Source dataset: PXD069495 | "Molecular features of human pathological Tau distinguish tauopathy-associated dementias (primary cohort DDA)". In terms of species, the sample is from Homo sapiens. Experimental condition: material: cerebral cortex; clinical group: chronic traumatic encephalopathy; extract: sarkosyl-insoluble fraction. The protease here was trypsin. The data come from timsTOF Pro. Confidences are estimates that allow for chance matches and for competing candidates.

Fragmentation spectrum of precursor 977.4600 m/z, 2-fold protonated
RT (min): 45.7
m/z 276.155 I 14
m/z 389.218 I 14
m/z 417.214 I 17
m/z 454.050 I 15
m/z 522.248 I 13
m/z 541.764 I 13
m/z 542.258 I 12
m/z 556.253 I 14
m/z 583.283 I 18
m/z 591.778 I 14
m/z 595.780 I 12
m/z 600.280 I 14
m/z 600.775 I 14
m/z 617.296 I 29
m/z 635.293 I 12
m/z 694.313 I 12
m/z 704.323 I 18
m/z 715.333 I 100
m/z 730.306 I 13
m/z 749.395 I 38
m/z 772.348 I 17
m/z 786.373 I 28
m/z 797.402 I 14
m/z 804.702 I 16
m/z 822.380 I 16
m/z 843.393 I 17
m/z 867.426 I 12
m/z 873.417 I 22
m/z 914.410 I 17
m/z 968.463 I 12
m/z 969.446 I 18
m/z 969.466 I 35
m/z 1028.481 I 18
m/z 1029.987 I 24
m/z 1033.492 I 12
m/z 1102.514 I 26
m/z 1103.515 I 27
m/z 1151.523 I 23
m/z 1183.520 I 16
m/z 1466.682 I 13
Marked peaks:
y2 +EK	276.155
y5 +VRW(+31.99)	749.395
y9	1151.523
y12 +ESV	1466.682
b4	417.214
b6 +AE	617.296
b7 +S	704.323
b10 +VTE	1033.492
a4	389.218
parent-H2O²⁺	968.463
Best candidate: TPAFAESVTEGDVRW(+31.99)EK
Confidence: 70%
Other candidates: none
Measured neutral mass: 1952.905 Da